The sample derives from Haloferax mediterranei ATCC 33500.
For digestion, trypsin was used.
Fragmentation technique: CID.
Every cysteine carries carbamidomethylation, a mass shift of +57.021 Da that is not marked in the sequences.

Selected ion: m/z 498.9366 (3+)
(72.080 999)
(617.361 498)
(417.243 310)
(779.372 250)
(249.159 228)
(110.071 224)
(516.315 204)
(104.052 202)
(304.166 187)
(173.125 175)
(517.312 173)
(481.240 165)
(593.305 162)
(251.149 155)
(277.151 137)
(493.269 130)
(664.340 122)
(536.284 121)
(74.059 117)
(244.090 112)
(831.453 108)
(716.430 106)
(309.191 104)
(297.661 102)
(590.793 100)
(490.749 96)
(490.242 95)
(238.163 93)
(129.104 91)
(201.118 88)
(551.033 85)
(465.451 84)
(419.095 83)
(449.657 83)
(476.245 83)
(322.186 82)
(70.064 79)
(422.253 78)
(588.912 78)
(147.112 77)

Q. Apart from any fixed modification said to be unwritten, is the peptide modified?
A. None to report.

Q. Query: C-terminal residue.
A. R, arginine.

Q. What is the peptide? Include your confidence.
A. {"HLAVDGADVTVIER": 0.99}

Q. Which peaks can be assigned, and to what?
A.
| m/z | ion |
|---|---|
| 72.080 | V immonium |
| 74.059 | T immonium |
| 110.071 | H immonium |
| 244.090 | DGA internal |
| 251.149 | b2 |
| 304.166 | y2 |
| 322.186 | b3 |
| 417.243 | y3 |
| 481.240 | b10-18(2+) |
| 490.242 | b10(2+) |
| 493.269 | precursor-17(3+) |
| 516.315 | y4 |
| 536.284 | b5 |
| 593.305 | b6 |
| 617.361 | y5 |
| 664.340 | b7 |
| 716.430 | y6 |
| 779.372 | b8 |
| 831.453 | y7 |

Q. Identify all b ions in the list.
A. b2, b3, b5, b6, b7, b8 and b10.

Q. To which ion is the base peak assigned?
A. Ion: V immonium. m/z: 72.080. Corresponds to the immonium ion of valine.